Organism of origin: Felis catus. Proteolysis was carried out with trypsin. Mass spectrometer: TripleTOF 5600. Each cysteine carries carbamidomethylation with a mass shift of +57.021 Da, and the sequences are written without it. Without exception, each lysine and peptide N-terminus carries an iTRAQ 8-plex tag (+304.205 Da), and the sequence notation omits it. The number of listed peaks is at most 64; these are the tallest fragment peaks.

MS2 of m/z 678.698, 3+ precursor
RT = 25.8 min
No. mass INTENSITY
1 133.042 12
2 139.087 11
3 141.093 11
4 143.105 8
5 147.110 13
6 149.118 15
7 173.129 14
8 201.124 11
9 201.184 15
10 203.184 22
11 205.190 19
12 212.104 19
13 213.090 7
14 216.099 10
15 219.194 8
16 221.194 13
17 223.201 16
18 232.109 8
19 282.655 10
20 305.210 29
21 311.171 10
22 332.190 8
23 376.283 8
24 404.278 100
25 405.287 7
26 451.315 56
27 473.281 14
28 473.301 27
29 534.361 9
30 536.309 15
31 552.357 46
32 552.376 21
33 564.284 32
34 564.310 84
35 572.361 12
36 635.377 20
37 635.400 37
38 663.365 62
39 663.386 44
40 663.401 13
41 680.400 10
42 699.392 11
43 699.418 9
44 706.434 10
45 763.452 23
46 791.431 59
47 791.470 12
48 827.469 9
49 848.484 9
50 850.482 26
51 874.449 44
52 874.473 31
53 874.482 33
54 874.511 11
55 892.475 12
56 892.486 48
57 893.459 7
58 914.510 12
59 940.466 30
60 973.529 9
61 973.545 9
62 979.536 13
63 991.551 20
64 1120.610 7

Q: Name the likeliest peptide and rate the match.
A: VCVQTVESGAM[+15.9949]TK [99%]

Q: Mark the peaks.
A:
* 133.042 = imm. C(cam)
* 173.129 = TV-CO internal
* 201.124 = TV internal
* 216.099 = SGA internal
* 305.210 = cleaved tag
* 376.283 = a1
* 404.278 = b1
* 451.315 = y1
* 534.361 = y2-H2O
* 536.309 = a2
* 552.357 = y2
* 564.310 = b2
* 635.377 = a3
* 635.400 = y3-CH4SO
* 663.386 = b3
* 699.392 = y3
* 706.434 = y4-CH4SO
* 791.431 = b4
* 827.469 = y5
* 874.473 = b5-H2O
* 892.486 = b5
* 973.545 = b6-H2O
* 979.536 = y7-CH4SO
* 991.551 = b6
* 1120.610 = b7

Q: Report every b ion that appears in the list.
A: b1, b2, b3, b4, b5, b6 and b7.

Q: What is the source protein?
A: Isocitrate dehydrogenase [NADP] (IDH2, A0ABI7YM89), residues 401 to 413.